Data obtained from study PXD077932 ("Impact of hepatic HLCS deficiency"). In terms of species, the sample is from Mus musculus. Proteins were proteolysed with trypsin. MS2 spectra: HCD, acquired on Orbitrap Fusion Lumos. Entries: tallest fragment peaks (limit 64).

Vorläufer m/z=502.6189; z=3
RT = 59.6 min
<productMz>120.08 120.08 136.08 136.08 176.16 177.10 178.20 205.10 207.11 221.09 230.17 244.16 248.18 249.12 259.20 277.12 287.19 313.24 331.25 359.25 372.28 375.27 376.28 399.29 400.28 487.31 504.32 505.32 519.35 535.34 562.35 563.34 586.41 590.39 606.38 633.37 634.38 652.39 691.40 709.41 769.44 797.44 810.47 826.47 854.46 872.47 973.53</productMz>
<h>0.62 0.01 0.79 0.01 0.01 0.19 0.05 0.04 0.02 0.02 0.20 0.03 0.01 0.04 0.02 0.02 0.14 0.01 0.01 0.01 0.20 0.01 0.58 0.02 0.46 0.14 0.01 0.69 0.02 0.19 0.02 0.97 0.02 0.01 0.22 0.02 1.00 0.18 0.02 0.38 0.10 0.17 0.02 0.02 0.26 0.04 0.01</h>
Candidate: [+229.1629]-GIYAYGFEK[+229.1629]
Probability: 99%
Modified residues: a TMT 6/10/11-plex tag on the N-terminus and a TMT 6/10/11-plex tag on K9
Molecular formula: C67[13C]8H110N12[15N]2O18
Theoretical neutral mass: 1504.8332 Da
Intensity explained: 96%
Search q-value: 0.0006
Measured neutral mass: 1504.835 Da
Residues the ladder does not order: none
Peak labels: 376.28 [y1] | 505.32 [y2] | 652.39 [y3] | 709.41 [y4] | 872.47 [y5] | 287.19 [b1] | 400.28 [b2] | 563.34 [b3] | 634.38 [b4] | 797.44 [b5] | 854.46 [b6] | 359.25 [y1-NH3] | 487.31 [y2-H2O] | 244.16 [y2-H2O 2+] | 691.40 [y4-H2O] | 259.20 [a1] | 372.28 [a2] | 535.34 [a3] | 606.38 [a4] | 769.44 [a5] | 826.47 [a6] | 177.10 [int. GF-CO] | 205.10 [int. GF] | 221.09 [int. YG] | 249.12 [int. FE-CO] | 277.12 [int. FE] | 120.08 [F immonium] | 136.08 [Y immonium] | 230.17 [tag ion]